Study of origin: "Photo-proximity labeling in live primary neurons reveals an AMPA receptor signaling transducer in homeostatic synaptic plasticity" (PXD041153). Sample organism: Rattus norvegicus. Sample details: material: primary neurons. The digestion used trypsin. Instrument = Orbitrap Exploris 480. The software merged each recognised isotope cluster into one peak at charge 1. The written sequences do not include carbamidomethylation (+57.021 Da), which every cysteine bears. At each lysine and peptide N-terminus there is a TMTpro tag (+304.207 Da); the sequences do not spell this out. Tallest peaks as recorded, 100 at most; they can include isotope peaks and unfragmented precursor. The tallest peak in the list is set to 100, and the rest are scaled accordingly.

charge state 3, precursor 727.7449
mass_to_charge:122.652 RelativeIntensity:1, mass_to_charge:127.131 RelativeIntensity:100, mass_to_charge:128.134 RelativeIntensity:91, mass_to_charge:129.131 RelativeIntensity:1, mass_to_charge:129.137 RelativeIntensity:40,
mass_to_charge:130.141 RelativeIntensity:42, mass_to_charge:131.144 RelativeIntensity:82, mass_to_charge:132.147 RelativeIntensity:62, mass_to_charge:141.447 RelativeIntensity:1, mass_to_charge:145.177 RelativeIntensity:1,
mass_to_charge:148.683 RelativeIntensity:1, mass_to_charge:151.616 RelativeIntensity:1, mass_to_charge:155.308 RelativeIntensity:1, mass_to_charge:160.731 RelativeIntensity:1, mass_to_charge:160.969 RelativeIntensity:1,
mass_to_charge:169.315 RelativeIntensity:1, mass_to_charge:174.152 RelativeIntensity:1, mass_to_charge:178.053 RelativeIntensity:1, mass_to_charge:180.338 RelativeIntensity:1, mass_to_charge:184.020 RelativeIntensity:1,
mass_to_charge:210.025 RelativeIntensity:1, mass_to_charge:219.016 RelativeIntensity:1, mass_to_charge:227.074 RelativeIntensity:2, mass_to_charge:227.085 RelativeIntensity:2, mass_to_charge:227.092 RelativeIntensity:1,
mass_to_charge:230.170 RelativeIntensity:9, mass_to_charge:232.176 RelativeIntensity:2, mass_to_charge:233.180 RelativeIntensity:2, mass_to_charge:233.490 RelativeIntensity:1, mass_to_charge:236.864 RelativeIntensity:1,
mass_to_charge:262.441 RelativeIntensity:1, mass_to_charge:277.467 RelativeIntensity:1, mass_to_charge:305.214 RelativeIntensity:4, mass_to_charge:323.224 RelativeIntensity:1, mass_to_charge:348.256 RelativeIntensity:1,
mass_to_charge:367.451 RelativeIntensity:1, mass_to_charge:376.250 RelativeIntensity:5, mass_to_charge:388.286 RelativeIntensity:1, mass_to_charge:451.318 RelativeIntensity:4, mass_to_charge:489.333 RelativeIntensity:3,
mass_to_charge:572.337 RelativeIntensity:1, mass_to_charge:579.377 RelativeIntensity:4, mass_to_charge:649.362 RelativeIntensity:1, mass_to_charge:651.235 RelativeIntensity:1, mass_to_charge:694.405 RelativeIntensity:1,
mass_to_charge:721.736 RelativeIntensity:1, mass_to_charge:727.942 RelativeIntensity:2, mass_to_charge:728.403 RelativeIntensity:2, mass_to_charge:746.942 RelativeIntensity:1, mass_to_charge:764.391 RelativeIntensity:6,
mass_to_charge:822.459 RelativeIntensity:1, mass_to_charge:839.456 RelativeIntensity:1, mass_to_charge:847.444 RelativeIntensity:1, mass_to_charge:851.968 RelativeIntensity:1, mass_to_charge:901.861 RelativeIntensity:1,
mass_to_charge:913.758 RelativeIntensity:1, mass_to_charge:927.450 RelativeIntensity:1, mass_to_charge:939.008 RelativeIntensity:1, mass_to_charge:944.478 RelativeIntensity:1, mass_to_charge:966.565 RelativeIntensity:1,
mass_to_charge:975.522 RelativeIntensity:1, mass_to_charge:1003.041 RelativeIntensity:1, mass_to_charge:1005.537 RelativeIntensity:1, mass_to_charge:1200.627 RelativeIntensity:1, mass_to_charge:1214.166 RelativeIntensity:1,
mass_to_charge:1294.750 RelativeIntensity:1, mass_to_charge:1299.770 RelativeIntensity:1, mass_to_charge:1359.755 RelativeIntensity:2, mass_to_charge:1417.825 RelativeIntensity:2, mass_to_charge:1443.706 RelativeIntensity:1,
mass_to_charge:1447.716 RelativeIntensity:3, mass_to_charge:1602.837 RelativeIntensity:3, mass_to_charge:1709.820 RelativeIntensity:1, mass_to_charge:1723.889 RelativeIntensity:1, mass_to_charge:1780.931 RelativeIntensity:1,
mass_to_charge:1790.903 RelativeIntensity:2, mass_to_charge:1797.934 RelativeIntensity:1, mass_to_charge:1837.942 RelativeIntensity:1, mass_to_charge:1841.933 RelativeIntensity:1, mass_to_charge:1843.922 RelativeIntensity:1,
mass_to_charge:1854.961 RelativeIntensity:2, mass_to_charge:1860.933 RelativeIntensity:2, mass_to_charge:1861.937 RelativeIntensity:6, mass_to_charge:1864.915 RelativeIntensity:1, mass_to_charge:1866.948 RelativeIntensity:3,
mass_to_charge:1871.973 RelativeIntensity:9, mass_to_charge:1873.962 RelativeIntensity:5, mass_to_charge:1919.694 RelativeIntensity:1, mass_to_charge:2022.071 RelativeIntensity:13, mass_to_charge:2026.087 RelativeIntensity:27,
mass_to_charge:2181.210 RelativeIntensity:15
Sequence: ALCDYKQDQK
Confidence: 99%
Precursor error: +2.2 ppm
Explained intensity: 79%
Cleavages seen: 9 of 9
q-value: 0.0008
Protein: Desmoplakin (Dsp, F1LMV6)
Position in protein: 472-481
Explained peaks:
| m/z | ion |
|---|---|
| 127.131 | reporter |
| 128.134 | reporter |
| 129.131 | reporter |
| 129.137 | reporter |
| 130.141 | reporter |
| 131.144 | reporter |
| 132.147 | reporter |
| 305.214 | cleaved tag |
| 348.256 | a(1) |
| 376.250 | b(1) |
| 451.318 | y(1) |
| 489.333 | b(2) |
| 579.377 | y(2) |
| 649.362 | b(3) |
| 694.405 | y(3) |
| 721.736 | precursor-H2O^3 |
| 764.391 | b(4) |
| 822.459 | y(4) |
| 839.456 | int DYKQ |
| 927.450 | b(5) |
| 1359.755 | b(6) |
| 1417.825 | y(6) |
| 1602.837 | b(8) |
| 2181.210 | precursor |